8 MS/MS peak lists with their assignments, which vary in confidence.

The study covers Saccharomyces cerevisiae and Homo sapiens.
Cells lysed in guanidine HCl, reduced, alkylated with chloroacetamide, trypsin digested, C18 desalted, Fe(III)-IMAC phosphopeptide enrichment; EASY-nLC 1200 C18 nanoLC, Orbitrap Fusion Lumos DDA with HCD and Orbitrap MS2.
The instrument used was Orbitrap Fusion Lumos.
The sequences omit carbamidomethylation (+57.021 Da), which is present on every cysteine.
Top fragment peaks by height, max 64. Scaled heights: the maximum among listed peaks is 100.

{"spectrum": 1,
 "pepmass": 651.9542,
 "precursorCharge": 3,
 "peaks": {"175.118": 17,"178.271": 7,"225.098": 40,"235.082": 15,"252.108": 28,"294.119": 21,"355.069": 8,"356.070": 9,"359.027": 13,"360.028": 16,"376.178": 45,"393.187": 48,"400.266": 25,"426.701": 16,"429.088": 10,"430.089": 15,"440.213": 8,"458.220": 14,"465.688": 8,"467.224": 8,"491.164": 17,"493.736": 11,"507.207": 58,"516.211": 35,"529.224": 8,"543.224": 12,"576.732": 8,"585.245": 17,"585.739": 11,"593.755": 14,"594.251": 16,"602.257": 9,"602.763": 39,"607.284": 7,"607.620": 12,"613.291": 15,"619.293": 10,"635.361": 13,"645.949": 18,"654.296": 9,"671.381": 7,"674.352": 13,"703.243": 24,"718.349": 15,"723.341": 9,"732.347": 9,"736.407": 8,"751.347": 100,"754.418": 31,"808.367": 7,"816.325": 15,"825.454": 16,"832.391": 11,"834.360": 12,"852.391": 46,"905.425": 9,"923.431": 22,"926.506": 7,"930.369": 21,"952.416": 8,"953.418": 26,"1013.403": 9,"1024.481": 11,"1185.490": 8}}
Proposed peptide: SHS[+79.9663]VPDLNTATPSS[+79.9663]PKR
Match probability: 75%
Alternatives: S[+79.9663]HSVPDLNTATPSS[+79.9663]PKR, 15%; SHS[+79.9663]VPDLNTATPS[+79.9663]SPKR, 10%
Observed mass: 1952.841 Da
Labelled peaks (top candidate): 175.12 [y1], 225.10 [b2], 294.12 [b3-H3PO4], 376.18 [y6++], 393.19 [b4-H3PO4], 400.27 [y3], 426.70 [y7++], 440.21 [int. PDLN], 465.69 [b8++], 467.22 [b9-H3PO4++], 491.16 [b4], 507.21 [b9-H2O++], 516.21 [b9++], 602.26 [b11++], 619.29 [parent-H3PO4+++], 645.95 [parent-H2O+++], 654.30 [y5], 703.24 [b6], 718.35 [b7-H3PO4], 723.34 [y13-H2O++], 732.35 [y13++], 751.35 [y6], 754.42 [y7-H3PO4], 816.33 [b7], 825.45 [y8-H3PO4], 832.39 [b8-H3PO4], 852.39 [y7], 905.43 [y8-H2O], 923.43 [y8], 926.51 [y9-H3PO4], 930.37 [b8], 1013.40 [b9-H2O], 1024.48 [y9], 1185.49 [b11-H2O]

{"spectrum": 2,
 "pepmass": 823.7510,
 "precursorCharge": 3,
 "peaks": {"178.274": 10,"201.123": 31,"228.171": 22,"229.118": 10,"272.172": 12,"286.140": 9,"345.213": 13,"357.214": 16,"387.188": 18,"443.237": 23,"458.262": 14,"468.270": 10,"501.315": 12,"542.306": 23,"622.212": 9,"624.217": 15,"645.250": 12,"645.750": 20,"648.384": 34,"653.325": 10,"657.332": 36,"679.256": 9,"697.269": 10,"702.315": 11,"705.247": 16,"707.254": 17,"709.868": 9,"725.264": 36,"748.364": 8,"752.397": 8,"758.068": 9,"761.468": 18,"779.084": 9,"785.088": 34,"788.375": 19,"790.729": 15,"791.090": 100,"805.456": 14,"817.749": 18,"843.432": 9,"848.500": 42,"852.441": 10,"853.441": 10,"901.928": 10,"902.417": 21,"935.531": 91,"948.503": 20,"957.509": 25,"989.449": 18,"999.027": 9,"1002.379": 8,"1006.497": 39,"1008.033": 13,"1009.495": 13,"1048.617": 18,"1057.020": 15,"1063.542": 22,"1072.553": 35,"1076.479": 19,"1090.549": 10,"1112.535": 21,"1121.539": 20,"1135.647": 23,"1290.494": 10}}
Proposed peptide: VKETPLHS[+79.9663]SSSTSLSSLFRPTK
Match probability: 25%
Alternatives: VKETPLHSS[+79.9663]SSTSLSSLFRPTK, 20%; VKETPLHSSS[+79.9663]STSLSSLFRPTK, 20%; VKETPLHSSSS[+79.9663]TSLSSLFRPTK, 20%; none of these, 15%
Observed mass: 2468.231 Da
Labelled peaks (top candidate): 201.12 [int. SL], 228.17 [b2], 345.21 [y3], 357.21 [b3], 458.26 [b4], 468.27 [y8++], 501.32 [y4], 648.38 [y5], 702.32 [b13-H2O++], 761.47 [y6], 790.73 [y21+++], 791.09 [parent-H3PO4+++], 805.46 [b7], 817.75 [parent-H2O+++], 848.50 [y7], 852.44 [y16-H3PO4++], 935.53 [y8], 957.51 [y18-H3PO4++], 1006.50 [y18++], 1008.03 [y19-H3PO4++], 1048.62 [y9], 1057.02 [y19++], 1072.55 [y20-H3PO4++], 1112.54 [y20-H2O++], 1121.54 [y20++], 1135.65 [y10]

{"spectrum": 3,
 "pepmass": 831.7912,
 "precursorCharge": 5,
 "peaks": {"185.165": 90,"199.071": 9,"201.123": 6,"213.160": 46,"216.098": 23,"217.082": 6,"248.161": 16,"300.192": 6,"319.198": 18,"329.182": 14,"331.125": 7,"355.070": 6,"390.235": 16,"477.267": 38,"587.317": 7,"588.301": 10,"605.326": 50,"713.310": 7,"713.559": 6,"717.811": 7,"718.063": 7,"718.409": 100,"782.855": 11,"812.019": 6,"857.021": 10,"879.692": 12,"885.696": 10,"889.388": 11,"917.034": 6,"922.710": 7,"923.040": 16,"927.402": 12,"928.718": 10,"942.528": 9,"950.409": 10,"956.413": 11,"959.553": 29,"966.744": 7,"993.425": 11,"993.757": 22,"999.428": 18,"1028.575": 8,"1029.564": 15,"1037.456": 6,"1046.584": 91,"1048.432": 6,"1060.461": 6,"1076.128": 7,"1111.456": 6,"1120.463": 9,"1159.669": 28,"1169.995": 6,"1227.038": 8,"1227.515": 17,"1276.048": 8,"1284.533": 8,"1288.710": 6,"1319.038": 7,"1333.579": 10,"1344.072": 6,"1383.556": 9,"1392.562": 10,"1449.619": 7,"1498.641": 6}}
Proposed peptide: none found
Observed mass: 4153.920 Da

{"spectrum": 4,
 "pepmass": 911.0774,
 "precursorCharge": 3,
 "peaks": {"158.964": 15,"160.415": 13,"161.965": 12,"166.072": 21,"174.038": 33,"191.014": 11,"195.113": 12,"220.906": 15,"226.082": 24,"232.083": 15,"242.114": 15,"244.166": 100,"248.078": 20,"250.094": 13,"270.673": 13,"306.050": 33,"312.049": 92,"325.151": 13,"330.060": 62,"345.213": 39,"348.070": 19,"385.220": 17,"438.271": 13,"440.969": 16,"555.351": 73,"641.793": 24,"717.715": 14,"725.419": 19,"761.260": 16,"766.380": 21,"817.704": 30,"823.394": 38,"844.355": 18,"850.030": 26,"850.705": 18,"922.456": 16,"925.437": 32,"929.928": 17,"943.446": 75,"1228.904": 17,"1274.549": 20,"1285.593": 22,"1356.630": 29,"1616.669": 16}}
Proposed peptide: unassigned
Observed mass: 2730.210 Da

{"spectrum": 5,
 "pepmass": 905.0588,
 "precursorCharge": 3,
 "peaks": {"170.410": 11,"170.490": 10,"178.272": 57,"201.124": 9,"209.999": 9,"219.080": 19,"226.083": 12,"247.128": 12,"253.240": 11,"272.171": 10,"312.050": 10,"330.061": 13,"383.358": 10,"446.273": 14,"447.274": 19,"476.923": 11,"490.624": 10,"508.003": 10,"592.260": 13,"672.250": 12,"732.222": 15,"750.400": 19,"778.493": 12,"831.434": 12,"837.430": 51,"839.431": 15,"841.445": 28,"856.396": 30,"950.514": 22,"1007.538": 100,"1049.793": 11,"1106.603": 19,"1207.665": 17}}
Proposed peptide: unassigned
Observed mass: 2712.155 Da

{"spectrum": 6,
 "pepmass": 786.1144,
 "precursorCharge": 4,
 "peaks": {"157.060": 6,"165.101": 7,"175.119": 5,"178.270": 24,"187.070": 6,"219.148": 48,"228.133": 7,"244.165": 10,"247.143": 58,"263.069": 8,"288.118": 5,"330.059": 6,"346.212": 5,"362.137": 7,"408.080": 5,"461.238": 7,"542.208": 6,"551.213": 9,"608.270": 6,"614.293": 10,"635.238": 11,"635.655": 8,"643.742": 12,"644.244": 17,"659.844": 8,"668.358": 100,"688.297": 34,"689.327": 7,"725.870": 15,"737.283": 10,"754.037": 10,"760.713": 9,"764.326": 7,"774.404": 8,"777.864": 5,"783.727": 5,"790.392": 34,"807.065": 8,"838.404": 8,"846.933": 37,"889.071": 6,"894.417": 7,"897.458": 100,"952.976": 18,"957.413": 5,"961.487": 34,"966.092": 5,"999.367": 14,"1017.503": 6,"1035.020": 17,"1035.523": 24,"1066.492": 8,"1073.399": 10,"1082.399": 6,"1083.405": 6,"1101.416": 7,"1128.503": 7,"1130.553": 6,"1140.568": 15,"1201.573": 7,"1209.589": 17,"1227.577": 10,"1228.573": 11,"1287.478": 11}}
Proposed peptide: VFVDM[+15.9949]SS[+79.9663]PNFQTLEDPHRDEIINSVR
Match probability: 75%
Alternatives: VFVDM[+15.9949]S[+79.9663]SPNFQTLEDPHRDEIINSVR, 25%
Observed mass: 3140.428 Da
Labelled peaks (top candidate): 175.12 [y1], 219.15 [a2], 228.13 [int. IN], 247.14 [b2], 263.07 [int. DM[+15.9949]], 346.21 [b3], 362.14 [int. VDM[+15.9949]], 461.24 [b4], 608.27 [b5], 659.84 [y11-NH3++], 668.36 [y11++], 725.87 [y12++], 760.71 [y19+++], 764.33 [b7-H3PO4], 790.39 [y13++], 846.93 [y14++], 897.46 [y15++], 952.98 [y16-NH3++], 961.49 [y16++], 1035.02 [y17++], 1035.52 [y17++ M+1], 1073.40 [b9], 1140.57 [y19++]

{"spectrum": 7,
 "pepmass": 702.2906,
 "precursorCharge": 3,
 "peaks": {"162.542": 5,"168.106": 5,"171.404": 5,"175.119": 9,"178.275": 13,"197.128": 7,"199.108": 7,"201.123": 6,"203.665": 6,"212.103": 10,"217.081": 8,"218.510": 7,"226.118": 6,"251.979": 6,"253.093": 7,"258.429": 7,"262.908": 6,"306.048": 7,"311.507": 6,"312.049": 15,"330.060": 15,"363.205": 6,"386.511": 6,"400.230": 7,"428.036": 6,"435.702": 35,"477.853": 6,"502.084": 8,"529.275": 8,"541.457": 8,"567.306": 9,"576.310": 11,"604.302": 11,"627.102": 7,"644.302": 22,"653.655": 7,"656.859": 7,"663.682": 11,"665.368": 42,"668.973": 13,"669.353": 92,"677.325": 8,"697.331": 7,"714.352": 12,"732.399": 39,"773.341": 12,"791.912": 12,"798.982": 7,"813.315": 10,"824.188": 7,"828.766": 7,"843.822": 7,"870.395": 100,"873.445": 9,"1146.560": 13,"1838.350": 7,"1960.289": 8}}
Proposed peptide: no peptide assigned
Observed mass: 2103.850 Da

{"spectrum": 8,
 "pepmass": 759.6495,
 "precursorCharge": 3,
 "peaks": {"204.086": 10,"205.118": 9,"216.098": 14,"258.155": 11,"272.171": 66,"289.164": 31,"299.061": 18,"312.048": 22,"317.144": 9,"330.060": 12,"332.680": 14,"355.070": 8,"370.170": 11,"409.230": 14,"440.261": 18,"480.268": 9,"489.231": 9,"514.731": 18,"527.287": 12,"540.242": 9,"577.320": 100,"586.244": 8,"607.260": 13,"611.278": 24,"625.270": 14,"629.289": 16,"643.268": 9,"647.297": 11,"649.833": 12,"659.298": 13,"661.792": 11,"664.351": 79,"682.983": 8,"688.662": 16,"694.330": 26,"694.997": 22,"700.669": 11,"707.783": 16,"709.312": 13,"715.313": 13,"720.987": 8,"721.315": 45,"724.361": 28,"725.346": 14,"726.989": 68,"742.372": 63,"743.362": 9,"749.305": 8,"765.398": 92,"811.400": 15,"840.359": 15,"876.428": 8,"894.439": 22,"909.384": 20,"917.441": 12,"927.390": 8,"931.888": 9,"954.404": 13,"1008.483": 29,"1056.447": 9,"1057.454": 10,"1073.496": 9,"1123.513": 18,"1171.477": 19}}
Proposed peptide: TRS[+79.9663]LSSQS[+79.9663]FDNETSPAHPR
Match probability: 65%
Alternatives: TRSLS[+79.9663]SQS[+79.9663]FDNETSPAHPR, 10%; TRS[+79.9663]LSS[+79.9663]QSFDNETSPAHPR, 10%; T[+79.9663]RSLSSQS[+79.9663]FDNETSPAHPR, 10%
Observed mass: 2275.927 Da
Labelled peaks (top candidate): 205.12 [y3++], 216.10 [int. SQ], 258.16 [b2], 272.17 [y2], 289.16 [y5++], 332.68 [y6++], 409.23 [y3], 440.26 [b4-H3PO4], 480.27 [y4], 577.32 [y5], 586.24 [b10-H3PO4++], 607.26 [b5-H2O], 625.27 [b5], 643.27 [b11-H3PO4++], 664.35 [y6], 707.78 [b12-H3PO4++], 726.99 [parent-H3PO4+++], 765.40 [y7], 840.36 [b7], 876.43 [y8-H2O], 894.44 [y8], 909.38 [b8-H3PO4], 954.40 [b17-H3PO4++], 1008.48 [y9], 1056.45 [b9-H3PO4], 1057.45 [b9-H3PO4 M+1], 1123.51 [y10], 1171.48 [b10-H3PO4]